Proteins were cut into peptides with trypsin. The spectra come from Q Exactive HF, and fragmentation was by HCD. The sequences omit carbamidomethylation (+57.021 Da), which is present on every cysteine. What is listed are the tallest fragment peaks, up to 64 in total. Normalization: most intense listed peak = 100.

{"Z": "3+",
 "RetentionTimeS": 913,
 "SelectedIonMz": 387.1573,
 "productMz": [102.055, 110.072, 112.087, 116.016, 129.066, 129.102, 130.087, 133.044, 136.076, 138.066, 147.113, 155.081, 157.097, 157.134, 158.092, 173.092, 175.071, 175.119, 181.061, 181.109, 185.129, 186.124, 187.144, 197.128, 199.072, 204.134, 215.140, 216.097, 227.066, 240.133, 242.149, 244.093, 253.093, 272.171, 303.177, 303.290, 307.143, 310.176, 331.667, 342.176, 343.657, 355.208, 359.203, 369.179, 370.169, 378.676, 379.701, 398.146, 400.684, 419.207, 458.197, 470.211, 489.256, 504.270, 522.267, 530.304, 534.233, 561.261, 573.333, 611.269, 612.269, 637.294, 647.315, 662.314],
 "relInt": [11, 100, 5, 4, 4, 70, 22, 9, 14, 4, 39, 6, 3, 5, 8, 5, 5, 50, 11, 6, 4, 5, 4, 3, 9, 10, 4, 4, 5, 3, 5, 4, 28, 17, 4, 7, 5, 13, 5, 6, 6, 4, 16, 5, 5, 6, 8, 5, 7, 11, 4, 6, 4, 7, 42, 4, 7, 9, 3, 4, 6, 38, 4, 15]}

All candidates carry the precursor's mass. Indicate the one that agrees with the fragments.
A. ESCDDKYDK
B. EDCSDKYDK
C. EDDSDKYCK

Choice C, EDDSDKYCK. b and y ions matched to peaks: 1 for A, 2 for B and 5 for C.

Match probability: 99%
Fragment annotation:
y1	147.113
y2	307.143
y3	470.211
y6^2+	400.684
y7^2+	458.197
y1-18	129.102
y1-17	130.087
b2-18	227.066
a1	102.055
immonium C(cam)	133.044
immonium Y	136.076